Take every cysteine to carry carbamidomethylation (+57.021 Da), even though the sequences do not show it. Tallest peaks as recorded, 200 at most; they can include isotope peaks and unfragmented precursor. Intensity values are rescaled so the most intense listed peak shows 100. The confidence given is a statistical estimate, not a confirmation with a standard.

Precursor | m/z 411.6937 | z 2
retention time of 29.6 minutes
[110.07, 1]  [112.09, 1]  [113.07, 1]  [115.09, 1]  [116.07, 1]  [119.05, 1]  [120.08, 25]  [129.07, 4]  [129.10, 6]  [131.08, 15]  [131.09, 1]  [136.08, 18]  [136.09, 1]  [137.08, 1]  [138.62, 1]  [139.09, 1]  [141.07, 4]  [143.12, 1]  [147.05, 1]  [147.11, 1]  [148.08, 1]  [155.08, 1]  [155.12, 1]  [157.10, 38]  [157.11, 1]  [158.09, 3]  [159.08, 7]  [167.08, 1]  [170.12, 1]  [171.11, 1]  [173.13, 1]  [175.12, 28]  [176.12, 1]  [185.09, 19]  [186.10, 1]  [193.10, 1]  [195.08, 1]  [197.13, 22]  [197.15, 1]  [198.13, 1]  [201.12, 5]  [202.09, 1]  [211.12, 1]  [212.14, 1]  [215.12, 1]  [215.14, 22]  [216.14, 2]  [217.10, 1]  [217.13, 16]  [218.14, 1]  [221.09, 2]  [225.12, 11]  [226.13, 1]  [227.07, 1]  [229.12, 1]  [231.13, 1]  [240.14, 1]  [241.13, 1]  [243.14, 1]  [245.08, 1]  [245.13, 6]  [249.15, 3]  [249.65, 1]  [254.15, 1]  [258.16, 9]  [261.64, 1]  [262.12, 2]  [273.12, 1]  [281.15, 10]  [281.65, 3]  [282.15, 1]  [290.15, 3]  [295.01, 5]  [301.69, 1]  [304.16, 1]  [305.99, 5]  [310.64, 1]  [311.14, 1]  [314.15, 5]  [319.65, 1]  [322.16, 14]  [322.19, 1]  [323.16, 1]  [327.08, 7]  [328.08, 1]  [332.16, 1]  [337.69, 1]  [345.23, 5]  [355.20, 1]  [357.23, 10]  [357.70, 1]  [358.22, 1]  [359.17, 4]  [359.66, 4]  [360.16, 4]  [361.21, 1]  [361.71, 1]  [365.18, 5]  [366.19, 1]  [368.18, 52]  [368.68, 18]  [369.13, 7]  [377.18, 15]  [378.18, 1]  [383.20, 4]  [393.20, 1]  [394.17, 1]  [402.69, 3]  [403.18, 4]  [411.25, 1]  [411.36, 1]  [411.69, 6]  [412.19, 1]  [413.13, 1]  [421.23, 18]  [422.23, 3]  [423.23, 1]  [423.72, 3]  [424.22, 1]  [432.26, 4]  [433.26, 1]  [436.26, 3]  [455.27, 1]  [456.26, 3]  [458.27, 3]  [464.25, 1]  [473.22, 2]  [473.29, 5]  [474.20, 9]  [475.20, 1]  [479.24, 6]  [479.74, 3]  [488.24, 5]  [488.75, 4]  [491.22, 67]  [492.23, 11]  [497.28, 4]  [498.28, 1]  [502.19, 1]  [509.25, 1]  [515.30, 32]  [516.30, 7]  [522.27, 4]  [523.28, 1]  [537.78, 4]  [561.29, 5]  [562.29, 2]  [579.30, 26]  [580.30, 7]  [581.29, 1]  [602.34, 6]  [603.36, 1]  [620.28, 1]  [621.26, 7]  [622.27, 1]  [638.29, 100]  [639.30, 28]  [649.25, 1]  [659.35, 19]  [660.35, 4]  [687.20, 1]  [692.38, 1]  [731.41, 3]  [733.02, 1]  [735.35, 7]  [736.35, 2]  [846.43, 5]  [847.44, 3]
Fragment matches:
175.12 → y1 +R
290.15 → y2 +D
377.18 → y3 +S
491.22 → y4 +N
638.29 → y5 +F
319.65 → y5^2
735.35 → y6 +P
368.18 → y6^2
185.09 → b2 +SP
332.16 → b3 +F
157.11 → y1-H2O
158.09 → y1-NH3
273.12 → y2-NH3
359.17 → y3-H2O
474.20 → y4-NH3
620.28 → y5-H2O
621.26 → y5-NH3
311.14 → y5-NH3^2
359.66 → y6-NH3^2
167.08 → b2-H2O
314.15 → b3-H2O
157.10 → a2
304.16 → a3
402.69 → precursor-H2O^2
403.18 → precursor-NH3^2
411.69 → precursor^2
217.13 → internal PF-CO
245.13 → internal PF
262.12 → internal FN
112.09 → Imm-R-NH3
120.08 → Imm-F
176.12 → y1 isotope
186.10 → b2 isotope
218.14 → internal PF-CO isotope
368.68 → y6^2 isotope
378.18 → y3 isotope
412.19 → precursor^2 isotope
475.20 → y4-NH3 isotope
492.23 → y4 isotope
622.27 → y5-NH3 isotope
639.30 → y5 isotope
736.35 → y6 isotope
First choice: SPFNSDR [confident]
Mods: none
Chemical formula: C34H51N11O13
Monoisotopic mass: 821.3668 Da
Matched intensity: 52%
Bonds covered: 6 of 6
Protein: DnaJ homolog subfamily B member 8 (DNAJB8, Q8NHS0)
Residues: 117-123
Stretches of unproven order: none

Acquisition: Organism: Homo sapiens. Tandem mass spectra were obtained by HCD.